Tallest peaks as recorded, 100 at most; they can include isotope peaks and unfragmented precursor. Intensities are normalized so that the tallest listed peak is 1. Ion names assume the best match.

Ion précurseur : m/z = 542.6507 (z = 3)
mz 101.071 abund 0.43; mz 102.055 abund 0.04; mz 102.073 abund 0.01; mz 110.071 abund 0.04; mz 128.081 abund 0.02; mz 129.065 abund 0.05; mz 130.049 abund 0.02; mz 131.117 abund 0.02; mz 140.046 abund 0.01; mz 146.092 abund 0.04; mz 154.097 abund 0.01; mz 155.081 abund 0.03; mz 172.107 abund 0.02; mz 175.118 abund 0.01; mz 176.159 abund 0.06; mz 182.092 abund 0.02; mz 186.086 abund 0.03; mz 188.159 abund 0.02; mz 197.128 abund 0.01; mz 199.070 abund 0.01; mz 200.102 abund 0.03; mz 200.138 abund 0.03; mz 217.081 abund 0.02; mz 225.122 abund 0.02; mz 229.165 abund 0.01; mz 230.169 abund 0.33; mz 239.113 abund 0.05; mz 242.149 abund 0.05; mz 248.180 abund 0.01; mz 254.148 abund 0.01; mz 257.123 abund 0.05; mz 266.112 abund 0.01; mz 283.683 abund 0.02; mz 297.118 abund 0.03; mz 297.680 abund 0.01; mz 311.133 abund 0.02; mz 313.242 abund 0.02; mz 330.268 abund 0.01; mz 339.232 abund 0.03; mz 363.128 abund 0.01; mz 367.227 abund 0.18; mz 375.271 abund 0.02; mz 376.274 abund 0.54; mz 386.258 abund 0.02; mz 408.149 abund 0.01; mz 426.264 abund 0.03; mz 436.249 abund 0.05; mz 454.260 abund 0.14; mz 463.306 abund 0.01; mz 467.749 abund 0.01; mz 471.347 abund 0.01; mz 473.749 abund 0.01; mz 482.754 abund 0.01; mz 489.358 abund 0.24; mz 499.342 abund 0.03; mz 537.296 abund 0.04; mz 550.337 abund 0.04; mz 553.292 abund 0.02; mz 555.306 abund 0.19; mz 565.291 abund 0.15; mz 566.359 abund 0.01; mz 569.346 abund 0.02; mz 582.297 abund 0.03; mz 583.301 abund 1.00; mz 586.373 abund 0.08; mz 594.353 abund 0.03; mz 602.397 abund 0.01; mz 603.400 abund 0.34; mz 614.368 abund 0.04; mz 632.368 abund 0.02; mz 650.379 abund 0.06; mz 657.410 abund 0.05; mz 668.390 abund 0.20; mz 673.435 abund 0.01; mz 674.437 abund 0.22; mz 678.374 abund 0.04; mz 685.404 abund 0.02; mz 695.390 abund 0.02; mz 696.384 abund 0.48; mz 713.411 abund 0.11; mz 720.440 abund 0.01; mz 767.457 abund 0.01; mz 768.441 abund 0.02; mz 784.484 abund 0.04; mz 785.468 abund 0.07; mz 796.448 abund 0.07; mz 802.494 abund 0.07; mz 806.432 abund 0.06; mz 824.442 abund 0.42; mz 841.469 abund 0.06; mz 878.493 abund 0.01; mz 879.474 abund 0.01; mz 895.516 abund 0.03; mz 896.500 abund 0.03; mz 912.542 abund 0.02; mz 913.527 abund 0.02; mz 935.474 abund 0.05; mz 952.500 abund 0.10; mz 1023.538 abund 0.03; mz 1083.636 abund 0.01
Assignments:
101.07 imm Q
102.06 imm E
102.07 imm Q 13C
110.07 imm H
172.11 int QA-CO
186.09 int AN
199.07 int SE-H2O
200.10 int QA
217.08 int SE
230.17 intact tag
242.15 int IQ
257.12 int QQ
339.23 a1
367.23 b1
376.27 y1
426.26 a2
436.25 b2-H2O
454.26 b2
467.75 b6-H2O++
471.35 y2-H2O
489.36 y2
555.31 a3
565.29 b3-H2O
583.30 b3
586.37 y3-NH3
603.40 y3
657.41 y4-NH3
668.39 a4
674.44 y4
678.37 b4-H2O
696.38 b4
785.47 y5-NH3
796.45 a5
802.49 y5
806.43 b5-H2O
824.44 b5
913.53 y6-NH3
935.47 b6-NH3
952.50 b6
1023.54 b7
Candidates, best first:
1. [TMT6plex]-HSEIQQANLK[TMT6plex] (0.99)
Modified residues: a TMT 6/10/11-plex tag on the N-terminus and a TMT 6/10/11-plex tag on K10 | Formula: C65[13C]8H122N18[15N]2O21 | Calculated monoisotopic mass: 1624.9302 Da | Intensity explained: 80% | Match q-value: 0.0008 | From protein: Coatomer subunit beta' (NEMVEDRAFT_v1g239070, A7RL77) | Neutral mass: 1624.930 Da

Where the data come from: The sample originates from Nematostella vectensis. Experimental condition: material: decellularized mesoglea (extracellular matrix). Digested with trypsin. Measurements were performed with Q Exactive as the instrument.